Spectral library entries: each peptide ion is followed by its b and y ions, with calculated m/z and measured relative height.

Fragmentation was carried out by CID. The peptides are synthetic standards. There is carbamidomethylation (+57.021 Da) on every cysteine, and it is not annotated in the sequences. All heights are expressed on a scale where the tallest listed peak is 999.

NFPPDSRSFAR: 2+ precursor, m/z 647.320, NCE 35
• mass = 175.119 | RelativeIntensity = 1 | id = y1
• mass = 246.156 | RelativeIntensity = 15 | id = y2
• mass = 262.119 | RelativeIntensity = 39 | id = b2
• mass = 359.171 | RelativeIntensity = 75 | id = b3
• mass = 362.198 | RelativeIntensity = 656 | id = y6²⁺
• mass = 393.224 | RelativeIntensity = 19 | id = y3
• mass = 419.712 | RelativeIntensity = 54 | id = y7²⁺
• mass = 456.224 | RelativeIntensity = 11 | id = b4
• mass = 468.238 | RelativeIntensity = 39 | id = y8²⁺
• mass = 480.257 | RelativeIntensity = 100 | id = y4
• mass = 516.765 | RelativeIntensity = 999 | id = y9²⁺
• mass = 524.746 | RelativeIntensity = 35 | id = b9²⁺
• mass = 560.265 | RelativeIntensity = 40 | id = b10²⁺
• mass = 571.251 | RelativeIntensity = 79 | id = b5
• mass = 590.299 | RelativeIntensity = 202 | id = y10²⁺
• mass = 636.358 | RelativeIntensity = 34 | id = y5
• mass = 723.390 | RelativeIntensity = 399 | id = y6
• mass = 814.384 | RelativeIntensity = 40 | id = b7
• mass = 838.417 | RelativeIntensity = 28 | id = y7
• mass = 901.416 | RelativeIntensity = 43 | id = b8
• mass = 935.469 | RelativeIntensity = 75 | id = y8
• mass = 1032.522 | RelativeIntensity = 117 | id = y9
• mass = 1048.485 | RelativeIntensity = 19 | id = b9
• mass = 1119.522 | RelativeIntensity = 112 | id = b10
• mass = 1179.591 | RelativeIntensity = 6 | id = y10

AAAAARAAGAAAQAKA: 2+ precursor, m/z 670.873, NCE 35
• mass = 214.119 | RelativeIntensity = 14 | id = b3
• mass = 218.150 | RelativeIntensity = 3 | id = y2
• mass = 285.156 | RelativeIntensity = 9 | id = b4
• mass = 289.187 | RelativeIntensity = 48 | id = y3
• mass = 344.193 | RelativeIntensity = 3 | id = y8²⁺
• mass = 356.193 | RelativeIntensity = 10 | id = b5
• mass = 356.198 | RelativeIntensity = 10 | id = b9²⁺
• mass = 391.717 | RelativeIntensity = 25 | id = b10²⁺
• mass = 415.230 | RelativeIntensity = 3 | id = y10²⁺
• mass = 417.246 | RelativeIntensity = 1 | id = y4
• mass = 427.236 | RelativeIntensity = 40 | id = b11²⁺
• mass = 462.754 | RelativeIntensity = 11 | id = b12²⁺
• mass = 488.283 | RelativeIntensity = 20 | id = y5
• mass = 493.281 | RelativeIntensity = 8 | id = y11²⁺
• mass = 512.294 | RelativeIntensity = 40 | id = b6
• mass = 526.783 | RelativeIntensity = 134 | id = b13²⁺
• mass = 528.799 | RelativeIntensity = 14 | id = y12²⁺
• mass = 559.320 | RelativeIntensity = 42 | id = y6
• mass = 562.302 | RelativeIntensity = 39 | id = b14²⁺
• mass = 564.318 | RelativeIntensity = 43 | id = y13²⁺
• mass = 583.331 | RelativeIntensity = 50 | id = b7
• mass = 599.836 | RelativeIntensity = 27 | id = y14²⁺
• mass = 626.349 | RelativeIntensity = 999 | id = b15²⁺
• mass = 630.357 | RelativeIntensity = 21 | id = y7
• mass = 635.355 | RelativeIntensity = 90 | id = y15²⁺
• mass = 654.368 | RelativeIntensity = 175 | id = b8
• mass = 687.378 | RelativeIntensity = 23 | id = y8
• mass = 711.390 | RelativeIntensity = 55 | id = b9
• mass = 758.416 | RelativeIntensity = 10 | id = y9
• mass = 782.427 | RelativeIntensity = 187 | id = b10
• mass = 829.453 | RelativeIntensity = 14 | id = y10
• mass = 853.464 | RelativeIntensity = 208 | id = b11
• mass = 924.501 | RelativeIntensity = 7 | id = b12
• mass = 985.554 | RelativeIntensity = 4 | id = y11
• mass = 1052.560 | RelativeIntensity = 477 | id = b13
• mass = 1056.591 | RelativeIntensity = 11 | id = y12
• mass = 1123.597 | RelativeIntensity = 23 | id = b14
• mass = 1127.628 | RelativeIntensity = 4 | id = y13
• mass = 1198.665 | RelativeIntensity = 3 | id = y14

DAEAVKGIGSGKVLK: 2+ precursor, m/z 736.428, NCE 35
• mass = 260.197 | RelativeIntensity = 42 | id = y2
• mass = 316.114 | RelativeIntensity = 117 | id = b3
• mass = 336.172 | RelativeIntensity = 1 | id = b7²⁺
• mass = 359.265 | RelativeIntensity = 57 | id = y3
• mass = 387.151 | RelativeIntensity = 368 | id = b4
• mass = 401.263 | RelativeIntensity = 1 | id = y8²⁺
• mass = 486.219 | RelativeIntensity = 215 | id = b5
• mass = 487.360 | RelativeIntensity = 40 | id = y4
• mass = 493.821 | RelativeIntensity = 77 | id = y10²⁺
• mass = 543.356 | RelativeIntensity = 75 | id = y11²⁺
• mass = 544.382 | RelativeIntensity = 44 | id = y5
• mass = 557.299 | RelativeIntensity = 11 | id = b12²⁺
• mass = 578.874 | RelativeIntensity = 185 | id = y12²⁺
• mass = 606.833 | RelativeIntensity = 121 | id = b13²⁺
• mass = 614.314 | RelativeIntensity = 46 | id = b6
• mass = 631.414 | RelativeIntensity = 77 | id = y6
• mass = 643.396 | RelativeIntensity = 91 | id = y13²⁺
• mass = 663.375 | RelativeIntensity = 182 | id = b14²⁺
• mass = 671.336 | RelativeIntensity = 102 | id = b7
• mass = 678.914 | RelativeIntensity = 430 | id = y14²⁺
• mass = 688.435 | RelativeIntensity = 358 | id = y7
• mass = 784.420 | RelativeIntensity = 203 | id = b8
• mass = 801.519 | RelativeIntensity = 114 | id = y8
• mass = 841.441 | RelativeIntensity = 81 | id = b9
• mass = 858.541 | RelativeIntensity = 999 | id = y9
• mass = 928.473 | RelativeIntensity = 28 | id = b10
• mass = 985.495 | RelativeIntensity = 15 | id = b11
• mass = 986.636 | RelativeIntensity = 540 | id = y10
• mass = 1085.704 | RelativeIntensity = 126 | id = y11
• mass = 1113.590 | RelativeIntensity = 101 | id = b12
• mass = 1156.741 | RelativeIntensity = 45 | id = y12
• mass = 1212.658 | RelativeIntensity = 119 | id = b13
• mass = 1285.784 | RelativeIntensity = 9 | id = y13
• mass = 1325.742 | RelativeIntensity = 68 | id = b14

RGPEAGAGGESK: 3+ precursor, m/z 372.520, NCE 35
• mass = 147.113 | RelativeIntensity = 79 | id = y1
• mass = 156.095 | RelativeIntensity = 9 | id = b3²⁺
• mass = 182.097 | RelativeIntensity = 3 | id = y3²⁺
• mass = 210.608 | RelativeIntensity = 14 | id = y4²⁺
• mass = 214.130 | RelativeIntensity = 23 | id = b2
• mass = 220.616 | RelativeIntensity = 23 | id = b4²⁺
• mass = 234.145 | RelativeIntensity = 41 | id = y2
• mass = 239.119 | RelativeIntensity = 120 | id = y5²⁺
• mass = 256.135 | RelativeIntensity = 91 | id = b5²⁺
• mass = 274.637 | RelativeIntensity = 202 | id = y6²⁺
• mass = 284.646 | RelativeIntensity = 274 | id = b6²⁺
• mass = 303.148 | RelativeIntensity = 363 | id = y7²⁺
• mass = 311.183 | RelativeIntensity = 134 | id = b3
• mass = 320.164 | RelativeIntensity = 884 | id = b7²⁺
• mass = 338.667 | RelativeIntensity = 150 | id = y8²⁺
• mass = 348.675 | RelativeIntensity = 346 | id = b8²⁺
• mass = 363.187 | RelativeIntensity = 411 | id = y3
• mass = 377.186 | RelativeIntensity = 8 | id = b9²⁺
• mass = 403.188 | RelativeIntensity = 42 | id = y9²⁺
• mass = 420.209 | RelativeIntensity = 305 | id = y4
• mass = 440.225 | RelativeIntensity = 132 | id = b4
• mass = 441.707 | RelativeIntensity = 998 | id = b10²⁺
• mass = 451.714 | RelativeIntensity = 47 | id = y10²⁺
• mass = 477.230 | RelativeIntensity = 999 | id = y5
• mass = 480.225 | RelativeIntensity = 48 | id = y11²⁺
• mass = 485.223 | RelativeIntensity = 123 | id = b11²⁺
• mass = 511.262 | RelativeIntensity = 174 | id = b5
• mass = 548.267 | RelativeIntensity = 104 | id = y6
• mass = 568.284 | RelativeIntensity = 296 | id = b6
• mass = 605.289 | RelativeIntensity = 103 | id = y7
• mass = 639.321 | RelativeIntensity = 51 | id = b7
• mass = 676.326 | RelativeIntensity = 11 | id = y8
• mass = 696.342 | RelativeIntensity = 11 | id = b8
• mass = 753.364 | RelativeIntensity = 1 | id = b9
• mass = 805.369 | RelativeIntensity = 1 | id = y9

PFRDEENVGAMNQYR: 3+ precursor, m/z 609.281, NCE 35
• mass = 175.119 | RelativeIntensity = 11 | id = y1
• mass = 201.118 | RelativeIntensity = 28 | id = b3²⁺
• mass = 245.128 | RelativeIntensity = 16 | id = b2
• mass = 290.646 | RelativeIntensity = 16 | id = y4²⁺
• mass = 323.153 | RelativeIntensity = 25 | id = b5²⁺
• mass = 338.182 | RelativeIntensity = 112 | id = y2
• mass = 356.166 | RelativeIntensity = 98 | id = y5²⁺
• mass = 387.674 | RelativeIntensity = 20 | id = b6²⁺
• mass = 391.684 | RelativeIntensity = 45 | id = y6²⁺
• mass = 401.230 | RelativeIntensity = 37 | id = b3
• mass = 420.195 | RelativeIntensity = 135 | id = y7²⁺
• mass = 444.696 | RelativeIntensity = 599 | id = b7²⁺
• mass = 466.241 | RelativeIntensity = 86 | id = y3
• mass = 469.729 | RelativeIntensity = 97 | id = y8²⁺
• mass = 494.230 | RelativeIntensity = 649 | id = b8²⁺
• mass = 516.257 | RelativeIntensity = 69 | id = b4
• mass = 522.741 | RelativeIntensity = 225 | id = b9²⁺
• mass = 526.751 | RelativeIntensity = 33 | id = y9²⁺
• mass = 558.259 | RelativeIntensity = 334 | id = b10²⁺
• mass = 580.284 | RelativeIntensity = 414 | id = y4
• mass = 591.272 | RelativeIntensity = 172 | id = y10²⁺
• mass = 623.780 | RelativeIntensity = 100 | id = b11²⁺
• mass = 645.299 | RelativeIntensity = 32 | id = b5
• mass = 655.793 | RelativeIntensity = 15 | id = y11²⁺
• mass = 680.801 | RelativeIntensity = 88 | id = b12²⁺
• mass = 711.324 | RelativeIntensity = 416 | id = y5
• mass = 713.307 | RelativeIntensity = 23 | id = y12²⁺
• mass = 744.830 | RelativeIntensity = 70 | id = b13²⁺
• mass = 774.342 | RelativeIntensity = 68 | id = b6
• mass = 782.361 | RelativeIntensity = 224 | id = y6
• mass = 791.357 | RelativeIntensity = 41 | id = y13²⁺
• mass = 826.362 | RelativeIntensity = 94 | id = b14²⁺
• mass = 839.383 | RelativeIntensity = 999 | id = y7
• mass = 864.892 | RelativeIntensity = 15 | id = y14²⁺
• mass = 888.385 | RelativeIntensity = 265 | id = b7
• mass = 938.451 | RelativeIntensity = 40 | id = y8
• mass = 987.453 | RelativeIntensity = 143 | id = b8
• mass = 1044.474 | RelativeIntensity = 39 | id = b9
• mass = 1052.494 | RelativeIntensity = 12 | id = y9
• mass = 1115.512 | RelativeIntensity = 52 | id = b10
• mass = 1181.537 | RelativeIntensity = 4 | id = y10
• mass = 1246.552 | RelativeIntensity = 7 | id = b11

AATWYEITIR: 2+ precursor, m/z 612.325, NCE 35
• mass = 175.119 | RelativeIntensity = 34 | id = y1
• mass = 244.129 | RelativeIntensity = 58 | id = b3
• mass = 288.203 | RelativeIntensity = 279 | id = y2
• mass = 316.192 | RelativeIntensity = 17 | id = y5²⁺
• mass = 389.251 | RelativeIntensity = 332 | id = y3
• mass = 430.208 | RelativeIntensity = 105 | id = b4
• mass = 490.764 | RelativeIntensity = 92 | id = y7²⁺
• mass = 502.335 | RelativeIntensity = 216 | id = y4
• mass = 541.287 | RelativeIntensity = 999 | id = y8²⁺
• mass = 576.806 | RelativeIntensity = 183 | id = y9²⁺
• mass = 593.272 | RelativeIntensity = 303 | id = b5
• mass = 631.377 | RelativeIntensity = 439 | id = y5
• mass = 722.314 | RelativeIntensity = 127 | id = b6
• mass = 794.441 | RelativeIntensity = 959 | id = y6
• mass = 835.398 | RelativeIntensity = 207 | id = b7
• mass = 936.446 | RelativeIntensity = 138 | id = b8
• mass = 980.520 | RelativeIntensity = 268 | id = y7
• mass = 1049.530 | RelativeIntensity = 51 | id = b9
• mass = 1081.568 | RelativeIntensity = 98 | id = y8
• mass = 1152.605 | RelativeIntensity = 2 | id = y9

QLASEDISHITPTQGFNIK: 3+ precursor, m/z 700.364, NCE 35
• mass = 242.150 | RelativeIntensity = 72 | id = b2
• mass = 260.197 | RelativeIntensity = 18 | id = y2
• mass = 261.158 | RelativeIntensity = 4 | id = y4²⁺
• mass = 289.668 | RelativeIntensity = 12 | id = y5²⁺
• mass = 313.187 | RelativeIntensity = 55 | id = b3
• mass = 374.240 | RelativeIntensity = 47 | id = y3
• mass = 400.219 | RelativeIntensity = 13 | id = b4
• mass = 452.748 | RelativeIntensity = 530 | id = y8²⁺
• mass = 491.235 | RelativeIntensity = 64 | id = b9²⁺
• mass = 503.272 | RelativeIntensity = 121 | id = y9²⁺
• mass = 521.308 | RelativeIntensity = 66 | id = y4
• mass = 529.262 | RelativeIntensity = 116 | id = b5
• mass = 547.777 | RelativeIntensity = 62 | id = b10²⁺
• mass = 559.814 | RelativeIntensity = 53 | id = y10²⁺
• mass = 578.330 | RelativeIntensity = 260 | id = y5
• mass = 598.301 | RelativeIntensity = 206 | id = b11²⁺
• mass = 628.343 | RelativeIntensity = 165 | id = y11²⁺
• mass = 644.289 | RelativeIntensity = 83 | id = b6
• mass = 671.859 | RelativeIntensity = 381 | id = y12²⁺
• mass = 706.388 | RelativeIntensity = 74 | id = y6
• mass = 728.401 | RelativeIntensity = 285 | id = y13²⁺
• mass = 757.373 | RelativeIntensity = 62 | id = b7
• mass = 761.381 | RelativeIntensity = 62 | id = b14²⁺
• mass = 785.915 | RelativeIntensity = 282 | id = y14²⁺
• mass = 807.436 | RelativeIntensity = 113 | id = y7
• mass = 844.405 | RelativeIntensity = 88 | id = b8
• mass = 850.436 | RelativeIntensity = 205 | id = y15²⁺
• mass = 863.426 | RelativeIntensity = 57 | id = b16²⁺
• mass = 893.952 | RelativeIntensity = 418 | id = y16²⁺
• mass = 904.489 | RelativeIntensity = 999 | id = y8
• mass = 920.447 | RelativeIntensity = 92 | id = b17²⁺
• mass = 929.471 | RelativeIntensity = 758 | id = y17²⁺
• mass = 981.464 | RelativeIntensity = 81 | id = b9
• mass = 1005.536 | RelativeIntensity = 413 | id = y9
• mass = 1094.548 | RelativeIntensity = 29 | id = b10
• mass = 1118.620 | RelativeIntensity = 65 | id = y10
• mass = 1195.595 | RelativeIntensity = 44 | id = b11
• mass = 1255.679 | RelativeIntensity = 24 | id = y11
• mass = 1292.648 | RelativeIntensity = 6 | id = b12
• mass = 1570.822 | RelativeIntensity = 6 | id = y14